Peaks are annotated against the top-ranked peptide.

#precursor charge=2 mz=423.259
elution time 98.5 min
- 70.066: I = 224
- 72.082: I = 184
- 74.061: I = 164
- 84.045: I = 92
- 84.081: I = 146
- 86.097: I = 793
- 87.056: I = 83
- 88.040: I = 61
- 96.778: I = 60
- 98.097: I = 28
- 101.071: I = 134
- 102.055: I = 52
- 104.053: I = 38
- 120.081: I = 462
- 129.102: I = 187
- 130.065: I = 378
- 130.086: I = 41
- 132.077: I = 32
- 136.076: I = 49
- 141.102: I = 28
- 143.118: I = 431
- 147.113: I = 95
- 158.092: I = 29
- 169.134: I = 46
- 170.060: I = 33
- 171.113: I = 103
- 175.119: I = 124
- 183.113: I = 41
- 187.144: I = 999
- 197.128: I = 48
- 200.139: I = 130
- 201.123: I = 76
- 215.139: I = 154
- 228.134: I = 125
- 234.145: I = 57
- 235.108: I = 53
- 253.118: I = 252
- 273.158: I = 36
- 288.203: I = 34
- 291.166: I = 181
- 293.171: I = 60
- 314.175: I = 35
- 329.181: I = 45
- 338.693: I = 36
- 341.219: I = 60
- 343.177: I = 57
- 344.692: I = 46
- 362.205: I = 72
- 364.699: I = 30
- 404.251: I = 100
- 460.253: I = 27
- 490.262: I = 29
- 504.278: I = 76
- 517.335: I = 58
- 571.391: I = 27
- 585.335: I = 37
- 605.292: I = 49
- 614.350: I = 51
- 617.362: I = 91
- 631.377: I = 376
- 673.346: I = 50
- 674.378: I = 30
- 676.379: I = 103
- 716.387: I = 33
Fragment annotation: y1 at 147.11; y2 at 234.15; y3 at 291.17; y4 at 404.25; y5 at 517.34; y6 at 631.38; b2 at 215.14; b3 at 329.18; y1-H2O at 129.10; y1-NH3 at 130.09; y3-H2O at 273.16; y6-NH3 at 614.35; b2-H2O at 197.13; a1 at 74.06; a2 at 187.14; int(IG-CO) at 143.12; int(IG) at 171.11; int(LN-CO) at 200.14; int(LN) at 228.13; int(LNL) at 341.22; imm(K-NH3) at 84.08; imm(L/I) at 86.10; imm(N) at 87.06
Rank 1: TLNLIGSK - 0.99
Mods: none | Elemental formula: C37H68N10O12 | Explained intensity: 57% | Residues whose order the peaks leave open: T1-L2

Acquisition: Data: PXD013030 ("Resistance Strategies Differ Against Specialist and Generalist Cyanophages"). Conditions of this sample: organism: Synechococcus; treatment: cyanophage infection. Proteolysis: trypsin. The measurements used Q Exactive as the mass spectrometer and HCD for fragmentation.